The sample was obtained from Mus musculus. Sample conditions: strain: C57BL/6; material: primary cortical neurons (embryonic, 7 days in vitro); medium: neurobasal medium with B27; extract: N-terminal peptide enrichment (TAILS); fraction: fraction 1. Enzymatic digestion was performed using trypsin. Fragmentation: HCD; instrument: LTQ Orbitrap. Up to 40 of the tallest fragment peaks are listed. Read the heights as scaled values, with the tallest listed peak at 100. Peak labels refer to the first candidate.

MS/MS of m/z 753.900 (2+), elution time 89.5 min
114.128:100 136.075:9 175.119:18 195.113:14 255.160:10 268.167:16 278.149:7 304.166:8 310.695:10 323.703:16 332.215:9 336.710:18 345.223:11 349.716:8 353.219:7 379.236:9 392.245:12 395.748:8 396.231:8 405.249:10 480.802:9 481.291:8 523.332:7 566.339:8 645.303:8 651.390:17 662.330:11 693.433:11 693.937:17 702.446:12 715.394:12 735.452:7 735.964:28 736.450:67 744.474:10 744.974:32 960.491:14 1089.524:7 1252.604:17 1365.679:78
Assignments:
- a1, 114.128
- Imm-Y, 136.075
- y1, 175.119
- y5-17, 645.303
- y5, 662.330
- y8, 960.491
- y9, 1089.524
- y10, 1252.604
- y11, 1365.679
Interpretation: (+28.03)-LLYEANLPENFR
Confidence: 0.90
Alternatives: none
Modifications: dimethylation on the N-terminus | Molecular formula: C70H107N17O20 | Calculated mass: 1505.7878 Da | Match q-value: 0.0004 | Precursor neutral mass: 1505.785 Da